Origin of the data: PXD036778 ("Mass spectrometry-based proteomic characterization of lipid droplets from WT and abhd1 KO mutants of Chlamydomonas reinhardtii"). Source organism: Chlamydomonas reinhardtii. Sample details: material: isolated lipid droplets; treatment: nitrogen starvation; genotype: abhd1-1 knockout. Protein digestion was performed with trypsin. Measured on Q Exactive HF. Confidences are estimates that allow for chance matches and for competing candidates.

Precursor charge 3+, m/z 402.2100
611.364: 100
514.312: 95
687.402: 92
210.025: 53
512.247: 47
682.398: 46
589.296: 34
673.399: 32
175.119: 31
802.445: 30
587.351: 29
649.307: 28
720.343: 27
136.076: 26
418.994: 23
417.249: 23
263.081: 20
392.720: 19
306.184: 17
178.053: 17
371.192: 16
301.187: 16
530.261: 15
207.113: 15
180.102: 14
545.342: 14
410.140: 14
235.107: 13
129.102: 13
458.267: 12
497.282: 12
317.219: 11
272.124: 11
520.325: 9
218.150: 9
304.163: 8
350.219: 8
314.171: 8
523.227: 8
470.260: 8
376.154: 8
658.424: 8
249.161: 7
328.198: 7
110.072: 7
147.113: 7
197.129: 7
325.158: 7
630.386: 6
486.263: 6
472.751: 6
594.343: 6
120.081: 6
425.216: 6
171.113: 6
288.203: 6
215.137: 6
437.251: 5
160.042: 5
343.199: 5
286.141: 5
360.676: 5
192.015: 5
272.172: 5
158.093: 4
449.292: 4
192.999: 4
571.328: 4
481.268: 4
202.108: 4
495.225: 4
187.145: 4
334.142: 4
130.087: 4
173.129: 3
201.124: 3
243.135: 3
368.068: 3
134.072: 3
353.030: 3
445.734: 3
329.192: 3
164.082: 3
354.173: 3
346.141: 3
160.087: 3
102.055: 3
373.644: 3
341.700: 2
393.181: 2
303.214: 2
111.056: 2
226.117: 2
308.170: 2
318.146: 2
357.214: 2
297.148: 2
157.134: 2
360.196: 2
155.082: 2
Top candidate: LM(ox)DFAPPNKR [0.99]
Modified residues: oxidation on M2; Molecular formula: C53H85N15O15S; Precursor mass error: +0.9 ppm; Matched intensity: 31%; Bonds covered: 7 of 9; Protein match: Uncharacterized protein (CHLRE_06g298350v5, A8IP37); Residues: 225-234; Species: Chlamydomonas reinhardtii; Measured neutral mass: 1203.608 Da; Order not shown by the fragments: L1-M2, P7-N8
Matched peaks:
m/z 611.364: y5
m/z 514.312: y4
m/z 682.398: y6
m/z 175.119: y1
m/z 306.184: y5^2
m/z 530.261: b5-CH4SO
m/z 410.140: internal M(ox)DF
m/z 497.282: y4-NH3
m/z 523.227: b4
m/z 376.154: b3
m/z 197.129: b2-CH4SO
m/z 472.751: y8^2
m/z 594.343: y5-NH3
m/z 120.081: immonium F
m/z 437.251: internal PPNK
m/z 158.093: y1-NH3
m/z 495.225: a4
m/z 334.142: internal DFA
m/z 341.700: y6^2
m/z 303.214: y2